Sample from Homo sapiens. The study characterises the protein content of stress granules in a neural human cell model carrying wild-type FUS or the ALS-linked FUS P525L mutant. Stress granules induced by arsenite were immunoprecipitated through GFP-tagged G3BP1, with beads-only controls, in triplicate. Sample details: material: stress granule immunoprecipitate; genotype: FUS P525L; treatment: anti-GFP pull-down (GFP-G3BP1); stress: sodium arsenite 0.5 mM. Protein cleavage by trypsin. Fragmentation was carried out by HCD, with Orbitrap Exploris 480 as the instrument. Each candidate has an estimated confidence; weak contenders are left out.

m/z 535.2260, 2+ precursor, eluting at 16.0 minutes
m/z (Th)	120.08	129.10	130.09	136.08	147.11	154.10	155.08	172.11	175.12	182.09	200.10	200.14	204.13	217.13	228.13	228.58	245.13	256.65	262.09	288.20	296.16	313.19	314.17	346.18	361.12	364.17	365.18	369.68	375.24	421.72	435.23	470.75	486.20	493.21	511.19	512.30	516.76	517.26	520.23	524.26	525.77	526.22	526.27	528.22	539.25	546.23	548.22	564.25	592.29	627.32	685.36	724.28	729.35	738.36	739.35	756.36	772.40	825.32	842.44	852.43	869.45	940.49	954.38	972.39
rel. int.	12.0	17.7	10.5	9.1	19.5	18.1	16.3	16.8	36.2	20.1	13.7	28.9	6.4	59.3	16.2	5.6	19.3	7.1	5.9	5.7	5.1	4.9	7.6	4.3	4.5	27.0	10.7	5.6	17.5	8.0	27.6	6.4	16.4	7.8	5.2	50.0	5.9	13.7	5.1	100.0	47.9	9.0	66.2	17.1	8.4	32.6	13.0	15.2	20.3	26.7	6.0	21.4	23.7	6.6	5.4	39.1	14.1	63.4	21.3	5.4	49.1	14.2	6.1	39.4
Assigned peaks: 147.11: y1 +K, 204.13: y2 +G, 364.17: y3 +C[Carbamidomethyl], 493.21: y4 +E, 564.25: y5 +A, 724.28: y6 +C[Carbamidomethyl], 825.32: y7 +T, 972.39: y8 +F, 245.13: b2 +PF, 346.18: b3 +T, 129.10: y1-H2O, 130.09: y1-NH3, 546.23: y5-H2O, 954.38: y8-H2O, 217.13: a2, 526.22: p-H2O^2+, 361.12: int C[Carbamidomethyl]AE, 120.08: Imm-F
Peptide matches:
  PFTC[Carbamidomethyl]AEC[Carbamidomethyl]GK | 0.99
Modified residues: carbamidomethylation on C4 and carbamidomethylation on C7
Chemical formula: C44H68N12O15S2
Precursor mass error: +0.6 ppm
Share of listed intensity explained: 30%
Bonds covered: 8 of 8
Protein's organism: Homo sapiens
Neutral mass: 1068.437 Da